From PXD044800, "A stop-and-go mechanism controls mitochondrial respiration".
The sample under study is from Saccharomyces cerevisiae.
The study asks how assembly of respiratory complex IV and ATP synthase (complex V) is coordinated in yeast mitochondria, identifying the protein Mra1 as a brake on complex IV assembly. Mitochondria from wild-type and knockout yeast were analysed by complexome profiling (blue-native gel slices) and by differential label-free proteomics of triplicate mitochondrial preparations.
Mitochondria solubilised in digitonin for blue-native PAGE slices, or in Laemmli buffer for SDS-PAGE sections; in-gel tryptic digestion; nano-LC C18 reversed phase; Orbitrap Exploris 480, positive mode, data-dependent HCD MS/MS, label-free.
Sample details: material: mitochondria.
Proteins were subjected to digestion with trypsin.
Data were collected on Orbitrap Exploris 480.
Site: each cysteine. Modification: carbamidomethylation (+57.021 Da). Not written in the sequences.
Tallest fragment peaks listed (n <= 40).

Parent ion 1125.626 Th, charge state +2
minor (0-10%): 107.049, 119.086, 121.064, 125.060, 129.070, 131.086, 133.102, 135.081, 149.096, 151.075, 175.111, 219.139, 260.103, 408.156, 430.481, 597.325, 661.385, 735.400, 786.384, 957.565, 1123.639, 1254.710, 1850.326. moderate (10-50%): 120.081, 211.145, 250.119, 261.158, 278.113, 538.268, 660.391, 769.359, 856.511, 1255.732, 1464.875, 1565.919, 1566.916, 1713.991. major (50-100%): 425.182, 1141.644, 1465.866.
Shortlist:
1. NYFLFTPLLPSTPVGTIELK | 99%
Mods: none; Theoretical neutral mass: 2249.2348 Da; Cleavages seen: 10 of 19; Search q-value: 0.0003; Source protein: External NADH-ubiquinone oxidoreductase 1, mitochondrial (NDE1, P40215); Position in protein: 145-164; Organism: Saccharomyces cerevisiae; Observed mass: 2249.237 Da
Peak identities:
120.08 immonium F
211.15 int(PL)
250.12 a2
260.10 b2-H2O
261.16 int(FL)
278.11 b2
408.16 b3-NH3
425.18 b3
538.27 b4
597.33 int(PVGTIE)
660.39 y6
769.36 b6-NH3
786.38 b6
856.51 y8
957.57 y9
1123.64 y11-H2O
1141.64 y11
1254.71 y12
1464.88 y14
1465.87 y14 isotope
1565.92 y15